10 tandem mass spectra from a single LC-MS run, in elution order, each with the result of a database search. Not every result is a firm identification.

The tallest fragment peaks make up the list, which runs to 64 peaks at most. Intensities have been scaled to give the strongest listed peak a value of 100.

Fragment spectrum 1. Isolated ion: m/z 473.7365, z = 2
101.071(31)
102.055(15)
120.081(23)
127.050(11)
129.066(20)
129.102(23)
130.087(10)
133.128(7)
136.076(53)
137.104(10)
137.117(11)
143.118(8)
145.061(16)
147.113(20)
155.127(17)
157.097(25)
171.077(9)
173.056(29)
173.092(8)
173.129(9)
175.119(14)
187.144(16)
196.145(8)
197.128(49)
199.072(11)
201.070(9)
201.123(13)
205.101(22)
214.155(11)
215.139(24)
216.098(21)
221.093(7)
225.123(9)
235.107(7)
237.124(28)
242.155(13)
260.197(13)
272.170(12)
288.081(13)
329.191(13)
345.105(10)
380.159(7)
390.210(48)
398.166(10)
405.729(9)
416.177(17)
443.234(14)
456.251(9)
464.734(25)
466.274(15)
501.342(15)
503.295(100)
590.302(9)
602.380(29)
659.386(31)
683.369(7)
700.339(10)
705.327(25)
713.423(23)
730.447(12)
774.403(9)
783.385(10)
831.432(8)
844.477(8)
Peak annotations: 155.127 y1, 329.191 y3, 443.234 y4, 590.302 y5, 705.327 b6, 137.117 y1-H2O, 225.123 b2-NH3, 101.071 a1, 214.155 a2, 464.734 precursor-H2O++, 120.081 imm F
Putative peptide: QLDFNSSK[Label:13C(6)15N(2)], probability 0.80

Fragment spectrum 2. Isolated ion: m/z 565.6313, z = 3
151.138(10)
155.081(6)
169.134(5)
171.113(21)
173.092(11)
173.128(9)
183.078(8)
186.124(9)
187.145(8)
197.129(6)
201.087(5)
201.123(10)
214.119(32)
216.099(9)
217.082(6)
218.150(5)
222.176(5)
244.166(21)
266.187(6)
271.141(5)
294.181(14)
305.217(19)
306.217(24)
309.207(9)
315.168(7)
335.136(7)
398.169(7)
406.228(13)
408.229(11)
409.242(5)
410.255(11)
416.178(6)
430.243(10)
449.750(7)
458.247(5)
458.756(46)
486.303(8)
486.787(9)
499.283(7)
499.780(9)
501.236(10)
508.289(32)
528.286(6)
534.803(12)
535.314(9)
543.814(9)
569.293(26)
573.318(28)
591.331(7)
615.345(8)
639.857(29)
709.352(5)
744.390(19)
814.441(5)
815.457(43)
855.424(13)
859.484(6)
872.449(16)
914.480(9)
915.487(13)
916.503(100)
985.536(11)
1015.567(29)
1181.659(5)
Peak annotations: 244.166 y2, 486.303 y3, 615.345 y4, 744.390 y5, 872.449 y6, 985.536 y7, 1181.659 y9, 591.331 y9++, 639.857 y10++, 201.087 b2, 416.178 b4, 709.352 b7, 855.424 y6-NH3, 183.078 b2-H2O, 398.169 b4-H2O, 173.092 a2, 294.181 internal PPV
Putative peptide: EATNPPVIQEEK[GG]PK picked at isotope +1, probability 0.98
Modified residues: a diglycine remnant of ubiquitin on K12
Explained intensity: 22%
Organism: Homo sapiens

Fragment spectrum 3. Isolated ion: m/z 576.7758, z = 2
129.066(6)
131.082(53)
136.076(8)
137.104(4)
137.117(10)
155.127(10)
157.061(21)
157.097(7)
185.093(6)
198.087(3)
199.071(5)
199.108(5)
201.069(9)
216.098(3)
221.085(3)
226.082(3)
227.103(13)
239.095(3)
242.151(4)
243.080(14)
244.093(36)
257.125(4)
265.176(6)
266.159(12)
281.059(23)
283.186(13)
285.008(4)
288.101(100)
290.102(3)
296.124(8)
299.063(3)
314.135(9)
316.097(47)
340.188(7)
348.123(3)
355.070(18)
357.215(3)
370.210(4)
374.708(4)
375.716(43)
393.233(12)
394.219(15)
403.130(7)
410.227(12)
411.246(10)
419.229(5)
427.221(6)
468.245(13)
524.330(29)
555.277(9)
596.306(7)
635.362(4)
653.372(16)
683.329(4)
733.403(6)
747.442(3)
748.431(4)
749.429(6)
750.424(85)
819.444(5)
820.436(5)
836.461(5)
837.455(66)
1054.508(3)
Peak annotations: 155.127 y1, 283.186 y2, 411.246 y3, 524.330 y4, 653.372 y5, 750.424 y6, 375.716 y6++, 837.455 y7, 419.229 y7++, 316.097 b2, 403.130 b3, 137.117 y1-H2O, 265.176 y2-H2O, 266.159 y2-NH3, 393.233 y3-H2O, 394.219 y3-NH3, 635.362 y5-H2O, 733.403 y6-NH3, 819.444 y7-H2O, 820.436 y7-NH3, 410.227 y7-H2O++, 288.101 a2, 157.097 internal SP-CO, 185.093 internal SP, 199.108 internal PE-CO, 227.103 internal PE, 242.151 internal LQ, 257.125 internal QQ, 296.124 internal SPE-H2O, 314.135 internal SPE, 340.188 internal PEL, 370.210 internal LQQ, 427.221 internal SPEL, 468.245 internal PELQ, 596.306 internal PELQQ
Putative peptide: SC[+125.0477]SPELQQK[+8.0142], probability 0.90
Organism: Homo sapiens

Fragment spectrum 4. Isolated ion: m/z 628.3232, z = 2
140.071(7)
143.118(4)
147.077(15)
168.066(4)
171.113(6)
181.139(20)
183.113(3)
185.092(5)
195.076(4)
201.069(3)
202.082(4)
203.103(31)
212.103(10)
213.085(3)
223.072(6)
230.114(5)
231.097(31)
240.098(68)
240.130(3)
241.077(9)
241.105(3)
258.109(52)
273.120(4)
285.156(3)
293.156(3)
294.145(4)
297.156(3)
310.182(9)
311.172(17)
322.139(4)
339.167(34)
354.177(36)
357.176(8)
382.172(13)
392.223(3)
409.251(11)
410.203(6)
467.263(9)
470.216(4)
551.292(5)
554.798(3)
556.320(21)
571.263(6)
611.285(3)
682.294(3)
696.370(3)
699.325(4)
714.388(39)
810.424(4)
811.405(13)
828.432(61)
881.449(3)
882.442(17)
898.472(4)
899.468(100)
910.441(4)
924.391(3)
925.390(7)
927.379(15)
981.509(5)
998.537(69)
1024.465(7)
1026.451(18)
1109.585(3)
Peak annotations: 181.139 y1, 310.182 y2, 409.251 y3, 556.320 y4, 714.388 y6, 828.432 y7, 899.468 y8, 998.537 y9, 258.109 b2, 357.176 b3, 293.156 y2-NH3, 392.223 y3-NH3, 810.424 y7-H2O, 811.405 y7-NH3, 881.449 y8-H2O, 882.442 y8-NH3, 981.509 y9-NH3, 554.798 y10-H2O++, 240.098 b2-H2O, 339.167 b3-H2O, 410.203 b4-H2O, 611.285 b6-H2O, 230.114 a2, 143.118 internal VA-CO, 171.113 internal VA, 202.082 internal NS, 273.120 internal ANS, 285.156 internal VAN
Putative peptide: EQVANSAFVER[Label:13C(6)], probability 0.99
Modified residues: a heavy SILAC label on R11
Explained intensity: 65%

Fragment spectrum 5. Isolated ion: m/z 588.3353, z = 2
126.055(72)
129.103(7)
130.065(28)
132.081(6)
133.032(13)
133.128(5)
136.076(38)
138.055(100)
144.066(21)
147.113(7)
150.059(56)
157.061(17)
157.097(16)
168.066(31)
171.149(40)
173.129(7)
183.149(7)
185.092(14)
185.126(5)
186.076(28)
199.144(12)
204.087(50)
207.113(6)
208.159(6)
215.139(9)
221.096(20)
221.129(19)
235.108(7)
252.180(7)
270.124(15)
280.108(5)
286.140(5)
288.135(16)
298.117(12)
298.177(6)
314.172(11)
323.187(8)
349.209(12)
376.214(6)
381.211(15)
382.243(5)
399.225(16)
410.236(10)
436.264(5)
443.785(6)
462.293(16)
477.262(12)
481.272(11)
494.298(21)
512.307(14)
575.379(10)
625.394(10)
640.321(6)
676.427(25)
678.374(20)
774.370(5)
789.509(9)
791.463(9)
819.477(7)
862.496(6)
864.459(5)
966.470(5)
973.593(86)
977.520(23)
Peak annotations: 208.159 y2, 323.187 y3, 436.264 y4, 678.374 y7, 791.463 y8, 862.496 y9, 977.520 y10, 199.144 b2, 314.172 b3, 133.128 y1-H2O, 171.149 a2
Putative peptide: VVDALGNAIDGK[Label:2H(4)], probability 0.85
Modified residues: a SILAC label on K12
Explained intensity: 13%
Organism: Homo sapiens

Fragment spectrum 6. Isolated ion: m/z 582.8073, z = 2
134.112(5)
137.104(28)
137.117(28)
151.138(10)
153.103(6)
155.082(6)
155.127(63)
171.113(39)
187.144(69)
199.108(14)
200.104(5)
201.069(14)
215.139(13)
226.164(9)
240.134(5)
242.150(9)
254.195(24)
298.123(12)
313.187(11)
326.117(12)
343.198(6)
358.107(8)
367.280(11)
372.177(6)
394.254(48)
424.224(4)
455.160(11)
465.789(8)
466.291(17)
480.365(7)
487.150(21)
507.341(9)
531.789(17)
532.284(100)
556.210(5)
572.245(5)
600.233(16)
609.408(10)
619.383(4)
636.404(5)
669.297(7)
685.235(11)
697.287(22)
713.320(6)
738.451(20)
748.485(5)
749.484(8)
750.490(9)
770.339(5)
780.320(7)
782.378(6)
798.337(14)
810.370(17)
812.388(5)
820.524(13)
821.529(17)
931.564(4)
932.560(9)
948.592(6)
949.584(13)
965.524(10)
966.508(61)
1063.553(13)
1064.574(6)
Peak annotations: 155.127 y1, 254.195 y2, 367.280 y3, 480.365 y4, 609.408 y5, 738.451 y6, 966.508 y7, 1063.553 y8, 532.284 y8++, 199.108 b2, 556.210 b4, 798.337 b6, 137.117 y1-H2O, 780.320 b6-H2O, 171.113 a2, 770.339 a6, 372.177 internal EEI, 455.160 internal PC[+125.0477]E, 487.150 internal C[+125.0477]EE, 600.233 internal C[+125.0477]EEI, 697.287 internal PC[+125.0477]EEI, 810.370 internal PC[+125.0477]EEIL
Putative peptide: TPC[+125.0477]EEILVK[+8.0142], probability 0.90
Organism: Homo sapiens

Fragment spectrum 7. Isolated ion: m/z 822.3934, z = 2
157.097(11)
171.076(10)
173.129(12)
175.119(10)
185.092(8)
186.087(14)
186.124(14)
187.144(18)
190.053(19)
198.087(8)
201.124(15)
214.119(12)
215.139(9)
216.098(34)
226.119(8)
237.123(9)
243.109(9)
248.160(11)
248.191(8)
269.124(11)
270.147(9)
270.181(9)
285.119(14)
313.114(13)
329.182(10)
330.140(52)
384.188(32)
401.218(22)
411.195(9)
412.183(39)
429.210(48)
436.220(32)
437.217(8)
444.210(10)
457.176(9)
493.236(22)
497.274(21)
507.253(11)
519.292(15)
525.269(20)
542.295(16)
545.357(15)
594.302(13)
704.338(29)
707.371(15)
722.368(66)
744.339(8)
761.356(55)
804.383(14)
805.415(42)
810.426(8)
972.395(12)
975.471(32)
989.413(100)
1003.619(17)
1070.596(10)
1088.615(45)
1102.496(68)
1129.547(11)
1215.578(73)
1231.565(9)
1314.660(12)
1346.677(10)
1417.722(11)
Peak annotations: 436.220 y3, 493.236 y4, 704.338 y6, 761.356 y7, 989.413 y8, 1102.496 y9, 1215.578 y10, 1314.660 y11, 216.098 b3, 330.140 b4, 429.210 b5, 542.295 b6, 744.339 y7-NH3, 972.395 y8-NH3, 198.087 b3-H2O, 313.114 b4-NH3, 411.195 b5-H2O, 412.183 b5-NH3, 525.269 b6-NH3, 401.218 a5, 186.087 internal AN, 186.124 internal NV-CO, 214.119 internal NV, 243.109 internal GAN, 269.124 internal GPN
Putative peptide: SGANVLIC[+125.0477]GPNGC[+125.0477]GK[+4.0251], probability 0.90
Organism: Homo sapiens

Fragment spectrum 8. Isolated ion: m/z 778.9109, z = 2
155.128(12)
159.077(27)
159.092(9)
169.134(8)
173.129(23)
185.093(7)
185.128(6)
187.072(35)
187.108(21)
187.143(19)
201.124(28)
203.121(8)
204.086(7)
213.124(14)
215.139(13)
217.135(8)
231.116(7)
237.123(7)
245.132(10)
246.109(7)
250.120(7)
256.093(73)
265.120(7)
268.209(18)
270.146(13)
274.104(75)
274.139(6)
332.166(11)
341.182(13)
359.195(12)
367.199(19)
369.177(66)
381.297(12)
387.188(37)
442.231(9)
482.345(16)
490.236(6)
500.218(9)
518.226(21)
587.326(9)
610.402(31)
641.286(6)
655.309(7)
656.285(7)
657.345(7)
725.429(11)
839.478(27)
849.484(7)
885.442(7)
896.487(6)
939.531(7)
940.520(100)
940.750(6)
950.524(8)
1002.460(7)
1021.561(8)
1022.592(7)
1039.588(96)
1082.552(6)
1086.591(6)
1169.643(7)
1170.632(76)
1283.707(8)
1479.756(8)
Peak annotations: 155.128 y1, 268.209 y2, 381.297 y3, 482.345 y4, 610.402 y6, 725.429 y7, 839.478 y8, 940.520 y9, 1039.588 y10, 1170.632 y11, 1283.707 y12, 187.072 b2, 274.104 b3, 387.188 b4, 518.226 b5, 256.093 b3-H2O, 369.177 b4-H2O, 500.218 b5-H2O, 159.077 a2, 246.109 a3, 359.195 a4, 490.236 a5, 173.129 internal SL-CO, 187.143 internal TI-CO, 201.124 internal SL, 203.121 internal MV-CO, 215.139 internal TI, 217.135 internal LM-CO, 231.116 internal MV, 245.132 internal LM, 332.166 internal SLM
Putative peptide: DASLMVTNDGATILK[Label:13C(6)15N(2)], probability 0.99
Modified residues: a heavy SILAC label on K15
Explained intensity: 76%
Organism: Homo sapiens

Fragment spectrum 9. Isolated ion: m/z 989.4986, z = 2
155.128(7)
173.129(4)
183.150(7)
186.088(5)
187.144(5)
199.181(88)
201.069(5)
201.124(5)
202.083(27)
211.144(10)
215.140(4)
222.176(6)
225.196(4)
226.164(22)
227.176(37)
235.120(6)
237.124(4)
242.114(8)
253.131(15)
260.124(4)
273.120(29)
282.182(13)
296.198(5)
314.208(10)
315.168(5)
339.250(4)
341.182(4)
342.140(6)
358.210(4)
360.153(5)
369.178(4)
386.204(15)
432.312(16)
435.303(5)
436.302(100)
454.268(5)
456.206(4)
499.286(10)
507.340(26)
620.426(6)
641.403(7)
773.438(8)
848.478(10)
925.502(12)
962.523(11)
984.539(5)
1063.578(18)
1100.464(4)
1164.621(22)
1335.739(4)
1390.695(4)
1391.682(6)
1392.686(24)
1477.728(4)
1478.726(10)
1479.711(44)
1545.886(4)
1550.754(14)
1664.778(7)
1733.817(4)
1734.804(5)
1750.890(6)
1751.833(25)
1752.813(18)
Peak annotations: 155.128 y1, 226.164 y2, 339.250 y3, 436.302 y4, 507.340 y5, 620.426 y6, 848.478 y7, 962.523 y8, 1063.578 y9, 1164.621 y10, 1392.686 y11, 1479.711 y12, 1550.754 y13, 1664.778 y14, 1751.833 y15, 227.176 b2, 314.208 b3, 499.286 b5, 1752.813 b15, 1733.817 y15-H2O, 296.198 b3-H2O, 1734.804 b15-H2O, 199.181 a2, 173.129 internal IS-CO, 183.150 internal PL-CO, 186.088 internal NA, 201.124 internal IS, 202.083 internal SN, 211.144 internal PL, 273.120 internal SNA, 282.182 internal LAP, 315.168 internal ISN, 360.153 internal SNAS, 386.204 internal ISNA
Putative peptide: IISNASC[+125.0477]TTNC[+125.0477]LAPLAK[+8.0142], probability 0.90
Organism: Homo sapiens

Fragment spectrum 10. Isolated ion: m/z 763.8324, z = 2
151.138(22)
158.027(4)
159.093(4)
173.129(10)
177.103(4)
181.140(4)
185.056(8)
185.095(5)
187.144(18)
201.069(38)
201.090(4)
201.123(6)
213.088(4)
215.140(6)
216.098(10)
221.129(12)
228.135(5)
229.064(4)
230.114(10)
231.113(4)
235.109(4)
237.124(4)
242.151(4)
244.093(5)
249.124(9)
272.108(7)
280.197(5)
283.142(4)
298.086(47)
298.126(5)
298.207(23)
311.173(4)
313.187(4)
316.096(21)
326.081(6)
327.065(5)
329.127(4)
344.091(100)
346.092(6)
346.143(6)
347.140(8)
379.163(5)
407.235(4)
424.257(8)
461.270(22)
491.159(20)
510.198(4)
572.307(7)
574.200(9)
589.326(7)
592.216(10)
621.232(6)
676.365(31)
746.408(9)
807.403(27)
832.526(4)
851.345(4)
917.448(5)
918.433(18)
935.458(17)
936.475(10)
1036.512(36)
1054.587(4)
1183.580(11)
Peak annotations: 151.138 y1, 298.207 y2, 461.270 y3, 589.326 y4, 676.365 y5, 807.403 y6, 935.458 y7, 1036.512 y8, 1183.580 y9, 344.091 b2, 491.159 b3, 592.216 b4, 280.197 y2-H2O, 572.307 y4-NH3, 917.448 y7-H2O, 918.433 y7-NH3, 326.081 b2-H2O, 574.200 b4-H2O, 201.069 a1, 316.096 a2, 216.098 internal SQ, 221.129 internal FT-CO, 230.114 internal TQ, 231.113 internal FT-H2O, 249.124 internal FT, 329.127 internal QMS-H2O, 347.140 internal QMS, 379.163 internal SQY
Putative peptide: C[+125.0477]DFTQMSQYFK[+4.0251], probability 0.90
Organism: Homo sapiens

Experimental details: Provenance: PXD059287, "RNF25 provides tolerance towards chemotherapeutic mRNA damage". In terms of species, the sample is from Homo sapiens. The study asks how cells tolerate RNA damage caused by the chemotherapeutic nucleoside analogue azacytidine, and identifies RNF25 as a resistance factor and GCN1/GCN2 as mediators of the integrated stress response. Triple-SILAC-labelled HAP1 cells of different genotypes (control AAVS, RNF25, GCN1 or GCN2 knockout) were treated with cytidine or azacytidine for 4 hours. Labels were pooled, and ubiquitylome (diGly) and phosphoproteome enrichments were analysed. SILAC HAP1 lysates (RIPA, 500 mM NaCl, sonication) pooled 1:1:1, acetone precipitated, trypsin digested; diGly antibody or TiO2 enrichment, SCX fractionation, StageTips; nanoLC C18 55 cm, DDA top15 HCD on Orbitrap. Experimental condition: strain: HAP1; material: cells; dose: 5 µM; time: 4 hours; extract: diGly (ubiquitin remnant) peptide enrichment. Proteins were digested with trypsin. Note that the data were acquired on Q Exactive Plus with HCD fragmentation.